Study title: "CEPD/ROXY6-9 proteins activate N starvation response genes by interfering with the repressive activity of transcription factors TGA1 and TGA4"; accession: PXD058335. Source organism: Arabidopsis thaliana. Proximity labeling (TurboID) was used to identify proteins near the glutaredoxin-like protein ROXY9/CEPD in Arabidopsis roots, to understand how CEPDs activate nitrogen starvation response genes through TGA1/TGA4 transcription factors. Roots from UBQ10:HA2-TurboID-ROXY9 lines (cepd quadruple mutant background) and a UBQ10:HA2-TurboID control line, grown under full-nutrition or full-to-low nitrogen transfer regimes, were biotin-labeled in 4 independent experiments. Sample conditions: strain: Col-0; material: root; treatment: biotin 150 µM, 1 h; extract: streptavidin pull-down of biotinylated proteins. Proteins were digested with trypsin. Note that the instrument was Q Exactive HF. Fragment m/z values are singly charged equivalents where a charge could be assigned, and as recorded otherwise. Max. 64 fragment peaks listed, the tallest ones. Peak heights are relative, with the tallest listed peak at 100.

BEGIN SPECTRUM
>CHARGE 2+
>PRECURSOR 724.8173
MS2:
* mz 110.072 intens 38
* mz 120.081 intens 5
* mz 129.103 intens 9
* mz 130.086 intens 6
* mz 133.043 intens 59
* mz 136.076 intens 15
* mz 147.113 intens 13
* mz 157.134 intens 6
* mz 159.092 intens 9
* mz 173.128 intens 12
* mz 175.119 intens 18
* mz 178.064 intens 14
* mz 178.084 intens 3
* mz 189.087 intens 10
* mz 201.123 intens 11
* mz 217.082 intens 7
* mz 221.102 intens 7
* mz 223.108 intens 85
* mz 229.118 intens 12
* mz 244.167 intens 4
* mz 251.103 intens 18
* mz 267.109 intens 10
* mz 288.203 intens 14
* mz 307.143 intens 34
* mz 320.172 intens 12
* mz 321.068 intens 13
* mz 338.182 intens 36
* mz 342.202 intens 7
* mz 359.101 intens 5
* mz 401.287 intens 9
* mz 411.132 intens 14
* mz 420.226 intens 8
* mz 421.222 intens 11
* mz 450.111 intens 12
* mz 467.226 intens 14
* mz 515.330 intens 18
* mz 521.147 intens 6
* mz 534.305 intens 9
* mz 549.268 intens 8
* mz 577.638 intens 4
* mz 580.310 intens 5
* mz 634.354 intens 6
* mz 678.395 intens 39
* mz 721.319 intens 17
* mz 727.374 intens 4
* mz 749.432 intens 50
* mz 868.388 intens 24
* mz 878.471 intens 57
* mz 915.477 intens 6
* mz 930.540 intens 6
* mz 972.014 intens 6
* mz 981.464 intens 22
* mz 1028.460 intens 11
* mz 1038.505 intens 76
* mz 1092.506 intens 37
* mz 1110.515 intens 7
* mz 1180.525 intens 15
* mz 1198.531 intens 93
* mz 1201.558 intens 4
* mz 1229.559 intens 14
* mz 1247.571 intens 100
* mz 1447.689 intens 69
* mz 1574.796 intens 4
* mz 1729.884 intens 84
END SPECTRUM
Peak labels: Imm-C(cam) at 133.04; Imm-Y at 136.08; y1 at 175.12; a2 at 223.11; b2 at 251.10; y2 at 288.20; y3 at 401.29; b3 at 411.13; internal C[+57.0215]C[+57.0215]E at 450.11; y4 at 515.33; internal C[+57.0215]C[+57.0215]EA at 521.15; y5 at 678.40; y6 at 749.43; y7 at 878.47; y8 at 1038.51; y9-H2O at 1180.53; y9 at 1198.53
Putative peptide: SYC[+57.0215]C[+57.0215]EAYNILR [0.99]
PTMs: carbamidomethylation on C3 and carbamidomethylation on C4
Molecular formula: C61H93N17O20S2
Theoretical neutral mass: 1447.6224 Da
Share of listed intensity explained: 44%
Backbone bonds with an ion: 9 of 10
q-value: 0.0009
Stretches of unproven order: S1-Y2